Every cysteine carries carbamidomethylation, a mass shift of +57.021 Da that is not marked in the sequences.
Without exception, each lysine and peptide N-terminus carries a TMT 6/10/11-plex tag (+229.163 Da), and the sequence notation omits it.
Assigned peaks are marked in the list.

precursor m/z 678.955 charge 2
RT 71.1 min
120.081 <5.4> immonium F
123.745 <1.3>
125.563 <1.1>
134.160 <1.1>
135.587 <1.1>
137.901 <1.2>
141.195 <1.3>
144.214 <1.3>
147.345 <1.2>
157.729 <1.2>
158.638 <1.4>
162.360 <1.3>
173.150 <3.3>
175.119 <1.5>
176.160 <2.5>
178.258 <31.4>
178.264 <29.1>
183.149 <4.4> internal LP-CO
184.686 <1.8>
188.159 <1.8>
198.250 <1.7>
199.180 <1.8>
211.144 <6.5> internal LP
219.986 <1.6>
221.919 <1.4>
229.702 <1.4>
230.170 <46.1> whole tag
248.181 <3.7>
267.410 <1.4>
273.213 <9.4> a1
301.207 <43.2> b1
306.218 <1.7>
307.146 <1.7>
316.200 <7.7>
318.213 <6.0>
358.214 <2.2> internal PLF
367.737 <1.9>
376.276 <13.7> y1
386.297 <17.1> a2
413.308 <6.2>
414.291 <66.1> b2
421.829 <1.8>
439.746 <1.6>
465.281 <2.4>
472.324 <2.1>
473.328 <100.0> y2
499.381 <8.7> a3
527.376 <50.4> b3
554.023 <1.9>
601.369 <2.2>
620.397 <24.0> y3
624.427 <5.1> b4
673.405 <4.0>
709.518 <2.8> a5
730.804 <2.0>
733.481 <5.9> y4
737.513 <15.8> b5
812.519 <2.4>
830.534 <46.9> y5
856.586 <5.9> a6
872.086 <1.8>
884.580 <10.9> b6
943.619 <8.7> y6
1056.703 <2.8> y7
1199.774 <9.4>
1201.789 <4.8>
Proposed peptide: AILPLFPK
P(correct): 99%
Modified residues: only the fixed ones; Formula: C62[13C]8H115N11[15N]2O13; Matched intensity: 76%; Bonds covered: 7 of 7; Residues whose order the peaks leave open: none

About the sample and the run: Sampled organism(s): Cricetulus griseus. The enzyme used for digestion was trypsin. Acquisition details: instrument Orbitrap Fusion Lumos, fragmentation HCD.